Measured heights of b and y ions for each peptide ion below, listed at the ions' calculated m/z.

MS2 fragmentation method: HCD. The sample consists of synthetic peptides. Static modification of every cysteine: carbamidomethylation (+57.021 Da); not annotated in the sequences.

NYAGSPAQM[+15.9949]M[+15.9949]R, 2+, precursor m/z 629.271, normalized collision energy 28
175.119 20 y(1)+
278.114 749 b(2)+
322.154 20 y(2)+
349.151 529 b(3)+
383.173 290 y(6)++
406.172 100 b(4)+
426.689 70 y(7)++
455.199 40 y(8)++
469.190 60 y(3)+
490.718 210 y(9)++
493.204 180 b(5)+
572.250 80 y(10)++
597.248 90 y(4)+
661.294 10 b(7)+
668.285 50 y(5)+
765.338 999 y(6)+
789.353 20 b(8)+
852.370 190 y(7)+
909.392 849 y(8)+
980.429 739 y(9)+

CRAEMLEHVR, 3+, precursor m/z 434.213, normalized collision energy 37
175.119 659 y(1)+
206.127 190 y(3)++
259.113 60 b(4)++
270.648 20 y(4)++
274.187 270 y(2)+
317.139 100 b(2)+
327.190 40 y(5)++
388.176 90 b(3)+
392.710 10 y(6)++
411.246 500 y(3)+
457.232 20 y(7)++
517.219 999 b(4)+
540.289 440 y(4)+
648.259 400 b(5)+
653.373 190 y(5)+
761.343 80 b(6)+
784.413 30 y(6)+
890.386 40 b(7)+

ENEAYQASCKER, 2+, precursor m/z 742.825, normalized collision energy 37
175.119 300 y(1)+
244.093 500 b(2)+
304.162 120 y(2)+
373.135 330 b(3)+
375.682 20 y(6)++
432.257 90 y(3)+
439.711 40 y(7)++
444.173 90 b(4)+
521.243 80 y(8)++
556.761 60 y(9)++
592.287 170 y(4)+
607.236 20 b(5)+
621.283 20 y(10)++
678.304 20 y(11)++
679.319 559 y(5)+
750.356 999 y(6)+
878.415 939 y(7)+
1041.478 919 y(8)+
1112.515 500 y(9)+
1241.558 160 y(10)+

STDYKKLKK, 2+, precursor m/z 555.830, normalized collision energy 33
147.113 999 y(1)+
189.087 579 b(2)+
275.208 470 y(2)+
304.114 829 b(3)+
322.745 40 y(5)++
388.292 340 y(3)+
404.276 480 y(6)++
461.790 679 y(7)++
467.177 230 b(4)+
482.777 549 b(8)++
512.313 569 y(8)++
516.387 639 y(4)+
595.272 80 b(5)+
644.482 639 y(5)+
723.367 360 b(6)+
807.545 679 y(6)+
836.451 749 b(7)+
922.572 919 y(7)+
964.546 230 b(8)+
1023.620 40 y(8)+

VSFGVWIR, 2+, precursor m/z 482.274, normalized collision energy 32
175.119 539 y(1)+
187.108 270 b(2)+
288.203 130 y(2)+
391.198 50 b(4)+
474.282 340 y(3)+
573.351 190 y(4)+
630.372 909 y(5)+
777.441 999 y(6)+
864.473 899 y(7)+

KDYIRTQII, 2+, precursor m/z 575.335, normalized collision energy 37
132.102 110 y(1)+
244.129 110 b(2)+
245.186 60 y(2)+
407.193 40 b(3)+
453.246 140 b(7)++
509.788 30 b(8)++
520.277 20 b(4)+
630.393 190 y(5)+
676.378 50 b(5)+
743.477 210 y(6)+
905.484 250 b(7)+
906.541 759 y(7)+
1018.568 20 b(8)+
1021.568 999 y(8)+